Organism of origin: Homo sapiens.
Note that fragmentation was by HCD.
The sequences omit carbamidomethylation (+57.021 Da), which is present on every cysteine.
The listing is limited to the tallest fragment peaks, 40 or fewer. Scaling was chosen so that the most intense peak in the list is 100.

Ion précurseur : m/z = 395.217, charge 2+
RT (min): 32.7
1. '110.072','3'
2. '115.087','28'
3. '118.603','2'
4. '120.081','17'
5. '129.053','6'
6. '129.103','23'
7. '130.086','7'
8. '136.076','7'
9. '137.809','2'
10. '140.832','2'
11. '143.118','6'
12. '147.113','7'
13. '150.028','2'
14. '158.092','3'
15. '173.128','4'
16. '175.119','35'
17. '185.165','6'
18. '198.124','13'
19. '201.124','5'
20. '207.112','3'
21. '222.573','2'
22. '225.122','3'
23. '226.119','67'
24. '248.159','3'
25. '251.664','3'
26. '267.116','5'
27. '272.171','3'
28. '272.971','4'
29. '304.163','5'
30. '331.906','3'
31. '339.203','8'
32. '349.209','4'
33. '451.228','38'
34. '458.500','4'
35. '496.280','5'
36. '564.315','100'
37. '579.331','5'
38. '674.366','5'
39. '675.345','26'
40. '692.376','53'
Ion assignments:
- 175.12: y1 +R
- 304.16: y2 +E
- 451.23: y3 +F
- 564.32: y4 +L
- 692.38: y5 +Q
- 226.12: b2 +PQ
- 339.20: b3 +L
- 158.09: y1-NH3
- 674.37: y5-H2O
- 675.35: y5-NH3
- 198.12: a2
- 120.08: F immonium
Rank 1: PQLFER
Est. probability: 99%
Competing matches: none in contention
Modifications: none; Chemical formula: C36H56N10O10; Calculated mass: 788.4181 Da; Intensity explained: 70%; Bonds covered: 5 of 5; Observed mass: 788.419 Da